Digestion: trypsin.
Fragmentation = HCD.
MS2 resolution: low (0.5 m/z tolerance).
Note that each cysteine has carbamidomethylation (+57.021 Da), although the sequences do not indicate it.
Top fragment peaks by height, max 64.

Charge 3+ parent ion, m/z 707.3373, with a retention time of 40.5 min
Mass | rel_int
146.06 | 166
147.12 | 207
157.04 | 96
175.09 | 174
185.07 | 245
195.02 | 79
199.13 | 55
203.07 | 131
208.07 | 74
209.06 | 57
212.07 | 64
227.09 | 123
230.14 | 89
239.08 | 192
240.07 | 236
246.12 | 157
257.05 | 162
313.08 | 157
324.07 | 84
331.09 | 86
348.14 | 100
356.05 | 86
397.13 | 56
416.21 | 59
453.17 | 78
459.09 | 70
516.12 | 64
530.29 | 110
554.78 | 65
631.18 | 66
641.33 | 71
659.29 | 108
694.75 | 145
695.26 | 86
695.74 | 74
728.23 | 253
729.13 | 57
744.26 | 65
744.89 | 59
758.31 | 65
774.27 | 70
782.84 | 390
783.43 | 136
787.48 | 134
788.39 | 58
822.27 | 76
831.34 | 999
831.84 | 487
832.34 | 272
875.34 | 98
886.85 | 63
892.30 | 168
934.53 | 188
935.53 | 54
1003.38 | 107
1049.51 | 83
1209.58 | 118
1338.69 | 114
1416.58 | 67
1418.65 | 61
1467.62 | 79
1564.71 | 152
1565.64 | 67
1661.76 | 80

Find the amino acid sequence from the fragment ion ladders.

Precursor m/z = 707.3373, charge = 3+, neutral mass = 2118.990 Da.

Series: y; read from: C-terminus; start: water plus a proton (19.018):
y1 147.12: +128.10 = K/Q
y2 246.12: +99.00 = V
y4 416.21: +170.09 = a gap that fits A + V, or G + L/I (order open)
y5 530.29: +114.08 = N
y6 659.29: +129.00 = E
y7 787.48: +128.19 = K/Q
y8 934.53: +147.05 = F
y9 1049.51: +114.98 = D
y10 1209.58: +160.07 = C(+57.02)
y11 1338.69: +129.11 = E
y12 1467.62: +128.93 = E
y13 1564.71: +97.09 = P
y14 1661.76: +97.05 = P
Gap between the last y ion and the whole peptide (MH+): 458.24 = a gap, left open

In the b series, reading runs from the N-terminus and begins at a proton (1.007):
b2 203.07: +202.06 = a gap that fits A + M, or D + S, or T + T (order open)
b3 331.09: +128.02 = K/Q
b4 459.09: +128.00 = K/Q

These steps get as far as [202.06](K/Q)(K/Q)PPEECDF(K/Q)EN[170.09]V(K/Q), leaving the gaps open.

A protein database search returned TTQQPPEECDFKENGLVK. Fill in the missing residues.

202.06 = TT (calculated 202.095)
170.09 = GL (calculated 170.106)
Calculated mass 2118.989 Da; observed 2118.990 Da.

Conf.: 0.99
Peak annotations: 147.12 (y(1)); 246.12 (y(2)); 416.21 (y(4)); 530.29 (y(5)); 659.29 (y(6)); 787.48 (y(7)); 934.53 (y(8)); 1049.51 (y(9)); 1209.58 (y(10)); 1338.69 (y(11)); 1467.62 (y(12)); 1564.71 (y(13)); 782.84 (y(13)++); 1661.76 (y(14)); 831.34 (y(14)++); 554.78 (y(14)+++); 203.07 (b(2)); 331.09 (b(3)); 459.09 (b(4)); 230.14 (b(4)++); 641.33 (y(6)-H2O); 185.07 (b(2)-H2O); 313.08 (b(3)-H2O); 175.09 (a(2)); 788.39 (y(7) isotope); 935.53 (y(8) isotope); 1565.64 (y(13) isotope)